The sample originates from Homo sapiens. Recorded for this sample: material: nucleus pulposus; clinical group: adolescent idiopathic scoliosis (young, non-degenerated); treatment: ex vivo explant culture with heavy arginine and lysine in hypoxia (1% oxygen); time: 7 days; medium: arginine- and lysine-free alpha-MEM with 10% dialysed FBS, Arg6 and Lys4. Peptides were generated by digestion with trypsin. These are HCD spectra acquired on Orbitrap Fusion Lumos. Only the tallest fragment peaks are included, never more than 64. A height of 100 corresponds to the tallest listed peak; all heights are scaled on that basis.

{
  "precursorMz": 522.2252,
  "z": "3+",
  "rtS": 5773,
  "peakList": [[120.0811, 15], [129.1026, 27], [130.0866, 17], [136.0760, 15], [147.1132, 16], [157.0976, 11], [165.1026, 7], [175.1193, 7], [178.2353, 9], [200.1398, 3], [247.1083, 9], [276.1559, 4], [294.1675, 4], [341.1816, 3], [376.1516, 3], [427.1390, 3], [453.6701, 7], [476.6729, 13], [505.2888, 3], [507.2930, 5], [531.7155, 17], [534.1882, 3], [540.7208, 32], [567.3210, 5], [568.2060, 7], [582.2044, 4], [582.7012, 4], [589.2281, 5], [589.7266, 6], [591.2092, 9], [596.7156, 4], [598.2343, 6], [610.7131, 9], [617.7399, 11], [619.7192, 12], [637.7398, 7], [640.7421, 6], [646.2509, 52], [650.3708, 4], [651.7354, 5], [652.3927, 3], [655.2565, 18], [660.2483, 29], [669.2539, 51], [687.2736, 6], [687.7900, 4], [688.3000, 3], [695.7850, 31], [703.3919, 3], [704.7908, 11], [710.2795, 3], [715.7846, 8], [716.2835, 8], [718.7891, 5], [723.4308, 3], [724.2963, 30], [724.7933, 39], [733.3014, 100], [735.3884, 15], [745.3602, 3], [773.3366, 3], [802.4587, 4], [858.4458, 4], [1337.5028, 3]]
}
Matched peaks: y1 147.11 | y5 507.29 | y7 735.39 | y10²⁺ 598.23 | y11²⁺ 655.26 | y12²⁺ 704.79 | y13²⁺ 733.30 | b2 157.10 | y1-NH3 130.09 | y10-H2O²⁺ 589.23 | y10-NH3²⁺ 589.73 | y11-H2O²⁺ 646.25 | y12-H2O²⁺ 695.79 | y13-H2O²⁺ 724.30 | y13-NH3²⁺ 724.79 | a2 129.10 | immonium F 120.08
Peptide: VGVNDFC[Carbamidomethyl]PMGFGVK plus a calcium ion in place of two protons (+37.947 Da), site not determined
Match confidence: 0.90
Taxon: Homo sapiens
Measured neutral mass: 1563.654 Da